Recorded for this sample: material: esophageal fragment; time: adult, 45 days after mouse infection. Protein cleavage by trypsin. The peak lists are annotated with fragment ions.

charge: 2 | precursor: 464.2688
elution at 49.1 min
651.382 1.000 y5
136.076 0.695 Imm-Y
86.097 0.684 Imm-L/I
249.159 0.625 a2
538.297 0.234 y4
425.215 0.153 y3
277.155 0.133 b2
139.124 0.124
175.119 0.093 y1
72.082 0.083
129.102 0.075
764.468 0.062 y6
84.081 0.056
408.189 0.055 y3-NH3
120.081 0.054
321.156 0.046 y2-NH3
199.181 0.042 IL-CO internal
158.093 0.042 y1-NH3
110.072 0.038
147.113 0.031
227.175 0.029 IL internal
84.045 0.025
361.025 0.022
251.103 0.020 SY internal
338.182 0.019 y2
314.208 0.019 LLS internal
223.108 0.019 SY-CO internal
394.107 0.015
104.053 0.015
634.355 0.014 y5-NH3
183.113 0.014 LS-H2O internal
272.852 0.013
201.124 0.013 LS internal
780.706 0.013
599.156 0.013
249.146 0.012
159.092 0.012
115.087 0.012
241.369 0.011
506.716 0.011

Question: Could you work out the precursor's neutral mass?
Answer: Evaluating 2 × (m/z − 1.00728) gives 926.523 Da.

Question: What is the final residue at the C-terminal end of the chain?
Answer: Arginine (R)

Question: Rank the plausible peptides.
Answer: YILLSYR
Match confidence: firm, 99%

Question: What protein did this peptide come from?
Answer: ADF-H domain-containing protein (A0A5K4FAN3), residues 67 to 73; number of other genes with the same peptide: 1.

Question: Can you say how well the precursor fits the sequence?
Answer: Taking 464.2686 as the calculated m/z, the error equals +0.5 ppm.